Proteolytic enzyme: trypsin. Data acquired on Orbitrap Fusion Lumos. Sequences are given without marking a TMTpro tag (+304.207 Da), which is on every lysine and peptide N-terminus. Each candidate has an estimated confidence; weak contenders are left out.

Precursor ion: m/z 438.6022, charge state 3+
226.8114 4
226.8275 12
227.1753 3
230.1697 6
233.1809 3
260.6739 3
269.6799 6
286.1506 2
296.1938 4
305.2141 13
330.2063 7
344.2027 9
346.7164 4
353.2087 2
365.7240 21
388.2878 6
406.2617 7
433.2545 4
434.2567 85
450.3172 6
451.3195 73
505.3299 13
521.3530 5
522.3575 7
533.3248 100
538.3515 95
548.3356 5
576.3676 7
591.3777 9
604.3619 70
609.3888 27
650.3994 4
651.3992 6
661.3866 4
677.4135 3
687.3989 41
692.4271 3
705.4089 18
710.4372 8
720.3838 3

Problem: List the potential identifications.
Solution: EVATASK, confident, 99%

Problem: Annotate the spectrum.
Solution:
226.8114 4 none
226.8275 12 none
227.1753 3 none
230.1697 6 none
233.1809 3 none
260.6739 3 y2-H2O^2
269.6799 6 y2^2
286.1506 2 none
296.1938 4 y3-H2O^2
305.2141 13 cleaved tag
330.2063 7 none
344.2027 9 none
346.7164 4 y4-H2O^2
353.2087 2 none
365.7240 21 none
388.2878 6 none
406.2617 7 a1
433.2545 4 none
434.2567 85 b1
450.3172 6 none
451.3195 73 y1
505.3299 13 a2
521.3530 5 none
522.3575 7 none
533.3248 100 b2
538.3515 95 y2
548.3356 5 none
576.3676 7 a3
591.3777 9 y3-H2O
604.3619 70 b3
609.3888 27 y3
650.3994 4 none
651.3992 6 none
661.3866 4 none
677.4135 3 a4
687.3989 41 b4-H2O
692.4271 3 y4-H2O
705.4089 18 b4
710.4372 8 y4
720.3838 3 none